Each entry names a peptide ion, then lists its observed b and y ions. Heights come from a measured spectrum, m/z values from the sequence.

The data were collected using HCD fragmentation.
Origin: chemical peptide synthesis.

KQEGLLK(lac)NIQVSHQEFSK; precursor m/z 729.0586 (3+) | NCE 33
mz=147.113 RelativeIntensity=35 id=y1
mz=234.145 RelativeIntensity=25 id=y2
mz=257.161 RelativeIntensity=10 id=b2
mz=381.213 RelativeIntensity=27 id=y3
mz=386.203 RelativeIntensity=20 id=b3
mz=388.190 RelativeIntensity=8 id=y6(2+)
mz=431.706 RelativeIntensity=9 id=y7(2+)
mz=435.258 RelativeIntensity=10 id=b7(2+)
mz=443.225 RelativeIntensity=8 id=b4
mz=492.280 RelativeIntensity=8 id=b8(2+)
mz=510.256 RelativeIntensity=17 id=y4
mz=548.822 RelativeIntensity=11 id=b9(2+)
mz=556.309 RelativeIntensity=33 id=b5
mz=638.314 RelativeIntensity=21 id=y5
mz=658.833 RelativeIntensity=11 id=y11(2+)
mz=669.393 RelativeIntensity=50 id=b6
mz=758.891 RelativeIntensity=9 id=y12(2+)
mz=775.373 RelativeIntensity=33 id=y6
mz=815.433 RelativeIntensity=10 id=y13(2+)
mz=862.405 RelativeIntensity=100 id=y7
mz=869.509 RelativeIntensity=26 id=b7
mz=900.486 RelativeIntensity=12 id=y15(2+)
mz=902.981 RelativeIntensity=14 id=b15(2+)
mz=961.474 RelativeIntensity=64 id=y8
mz=965.007 RelativeIntensity=15 id=y16(2+)
mz=976.515 RelativeIntensity=10 id=b16(2+)
mz=983.552 RelativeIntensity=57 id=b8
mz=1020.031 RelativeIntensity=11 id=b17(2+)
mz=1089.532 RelativeIntensity=53 id=y9
mz=1096.636 RelativeIntensity=16 id=b9
mz=1202.616 RelativeIntensity=26 id=y10
mz=1224.695 RelativeIntensity=11 id=b10
mz=1316.659 RelativeIntensity=34 id=y11
mz=1516.775 RelativeIntensity=14 id=y12

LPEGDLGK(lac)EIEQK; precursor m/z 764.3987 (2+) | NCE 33
mz=147.113 RelativeIntensity=100 id=y1
mz=211.144 RelativeIntensity=62 id=b2
mz=275.171 RelativeIntensity=21 id=y2
mz=340.187 RelativeIntensity=33 id=b3
mz=397.208 RelativeIntensity=15 id=b4
mz=512.235 RelativeIntensity=77 id=b5
mz=517.298 RelativeIntensity=11 id=y4
mz=707.857 RelativeIntensity=39 id=y12(2+)
mz=882.457 RelativeIntensity=18 id=b8
mz=1011.499 RelativeIntensity=68 id=b9
mz=1188.611 RelativeIntensity=23 id=y10
mz=1317.653 RelativeIntensity=21 id=y11

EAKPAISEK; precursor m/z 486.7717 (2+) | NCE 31
mz=147.113 RelativeIntensity=8 id=y1
mz=201.087 RelativeIntensity=2 id=b2
mz=276.155 RelativeIntensity=1 id=y2
mz=329.182 RelativeIntensity=1 id=b3
mz=349.198 RelativeIntensity=1 id=b7(2+)
mz=363.187 RelativeIntensity=1 id=y3
mz=386.732 RelativeIntensity=100 id=y7(2+)
mz=422.250 RelativeIntensity=6 id=y8(2+)
mz=426.235 RelativeIntensity=1 id=b4
mz=497.272 RelativeIntensity=1 id=b5
mz=610.356 RelativeIntensity=1 id=b6
mz=644.361 RelativeIntensity=1 id=y6
mz=697.388 RelativeIntensity=1 id=b7
mz=772.456 RelativeIntensity=38 id=y7
mz=826.430 RelativeIntensity=1 id=b8
mz=843.493 RelativeIntensity=2 id=y8

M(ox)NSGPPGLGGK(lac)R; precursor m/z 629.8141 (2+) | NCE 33
mz=175.119 RelativeIntensity=16 id=y1
mz=262.086 RelativeIntensity=57 id=b2
mz=349.118 RelativeIntensity=19 id=b3
mz=375.235 RelativeIntensity=4 id=y2
mz=378.722 RelativeIntensity=12 id=y7(2+)
mz=406.139 RelativeIntensity=8 id=b4
mz=427.248 RelativeIntensity=78 id=y8(2+)
mz=432.257 RelativeIntensity=7 id=y3
mz=455.759 RelativeIntensity=4 id=y9(2+)
mz=489.278 RelativeIntensity=42 id=y4
mz=499.275 RelativeIntensity=4 id=y10(2+)
mz=602.362 RelativeIntensity=11 id=y5
mz=657.266 RelativeIntensity=1 id=b7
mz=659.383 RelativeIntensity=28 id=y6
mz=756.436 RelativeIntensity=91 id=y7
mz=770.350 RelativeIntensity=2 id=b8
mz=853.489 RelativeIntensity=89 id=y8
mz=910.510 RelativeIntensity=100 id=y9
mz=997.543 RelativeIntensity=68 id=y10
mz=1111.585 RelativeIntensity=12 id=y11